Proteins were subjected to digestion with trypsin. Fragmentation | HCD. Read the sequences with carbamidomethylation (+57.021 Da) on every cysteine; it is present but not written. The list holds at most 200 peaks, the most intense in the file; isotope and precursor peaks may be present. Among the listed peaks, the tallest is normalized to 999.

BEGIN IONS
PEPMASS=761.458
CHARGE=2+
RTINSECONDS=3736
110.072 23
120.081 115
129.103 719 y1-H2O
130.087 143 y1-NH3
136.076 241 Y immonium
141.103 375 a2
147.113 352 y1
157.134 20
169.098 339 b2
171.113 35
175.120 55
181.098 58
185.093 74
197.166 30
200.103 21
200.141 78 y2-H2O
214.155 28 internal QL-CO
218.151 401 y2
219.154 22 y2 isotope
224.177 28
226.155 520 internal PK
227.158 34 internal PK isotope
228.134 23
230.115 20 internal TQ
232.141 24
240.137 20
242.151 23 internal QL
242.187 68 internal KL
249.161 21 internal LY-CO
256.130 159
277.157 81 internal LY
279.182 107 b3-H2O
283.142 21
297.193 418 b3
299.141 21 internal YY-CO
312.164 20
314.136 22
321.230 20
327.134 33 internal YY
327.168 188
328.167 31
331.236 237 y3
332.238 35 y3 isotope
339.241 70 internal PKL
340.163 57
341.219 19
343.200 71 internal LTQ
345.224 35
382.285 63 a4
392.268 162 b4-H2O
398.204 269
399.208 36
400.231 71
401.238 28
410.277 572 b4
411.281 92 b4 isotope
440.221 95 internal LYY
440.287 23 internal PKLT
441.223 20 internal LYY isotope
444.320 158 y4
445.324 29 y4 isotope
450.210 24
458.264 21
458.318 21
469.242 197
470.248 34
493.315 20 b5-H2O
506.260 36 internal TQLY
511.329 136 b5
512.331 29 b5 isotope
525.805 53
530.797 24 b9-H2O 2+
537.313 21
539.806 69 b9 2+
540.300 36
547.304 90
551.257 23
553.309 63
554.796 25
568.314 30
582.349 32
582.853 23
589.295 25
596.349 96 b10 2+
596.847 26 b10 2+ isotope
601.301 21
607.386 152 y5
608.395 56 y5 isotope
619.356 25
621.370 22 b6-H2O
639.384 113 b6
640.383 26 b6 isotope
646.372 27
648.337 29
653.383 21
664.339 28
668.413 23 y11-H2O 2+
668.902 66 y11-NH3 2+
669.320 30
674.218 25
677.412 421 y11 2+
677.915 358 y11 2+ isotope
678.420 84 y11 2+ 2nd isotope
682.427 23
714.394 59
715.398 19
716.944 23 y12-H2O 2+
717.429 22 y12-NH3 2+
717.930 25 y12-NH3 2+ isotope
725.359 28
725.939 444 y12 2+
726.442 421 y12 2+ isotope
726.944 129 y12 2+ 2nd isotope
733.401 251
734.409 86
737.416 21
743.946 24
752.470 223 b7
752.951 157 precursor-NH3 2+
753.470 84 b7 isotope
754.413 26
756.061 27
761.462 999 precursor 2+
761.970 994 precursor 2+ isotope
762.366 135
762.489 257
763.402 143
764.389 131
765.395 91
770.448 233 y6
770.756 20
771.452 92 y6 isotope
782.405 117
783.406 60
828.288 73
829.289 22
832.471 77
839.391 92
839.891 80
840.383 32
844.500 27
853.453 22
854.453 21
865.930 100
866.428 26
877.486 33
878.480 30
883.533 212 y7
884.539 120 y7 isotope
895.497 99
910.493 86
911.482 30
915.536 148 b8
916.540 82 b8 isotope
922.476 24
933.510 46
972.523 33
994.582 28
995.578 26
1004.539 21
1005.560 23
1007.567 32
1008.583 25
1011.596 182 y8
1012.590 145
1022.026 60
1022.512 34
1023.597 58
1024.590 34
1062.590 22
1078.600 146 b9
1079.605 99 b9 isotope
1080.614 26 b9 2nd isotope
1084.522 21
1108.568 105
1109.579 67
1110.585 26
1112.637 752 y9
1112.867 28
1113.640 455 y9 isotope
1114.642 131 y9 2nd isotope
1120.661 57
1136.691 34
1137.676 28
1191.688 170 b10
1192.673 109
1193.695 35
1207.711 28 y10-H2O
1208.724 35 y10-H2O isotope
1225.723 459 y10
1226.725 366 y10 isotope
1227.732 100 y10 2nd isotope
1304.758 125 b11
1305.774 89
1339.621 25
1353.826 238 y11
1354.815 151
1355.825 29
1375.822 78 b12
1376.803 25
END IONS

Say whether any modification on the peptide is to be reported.
No, none.

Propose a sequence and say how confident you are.
APKLTQLYYLLAK - 0.99

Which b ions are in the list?
b2, b3, b4, b5, b6, b7, b8, b9, b10, b11 and b12.

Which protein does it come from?
ADP-ribosylhydrolase ARH1 (ADPRH, P54922), residues 73 to 85.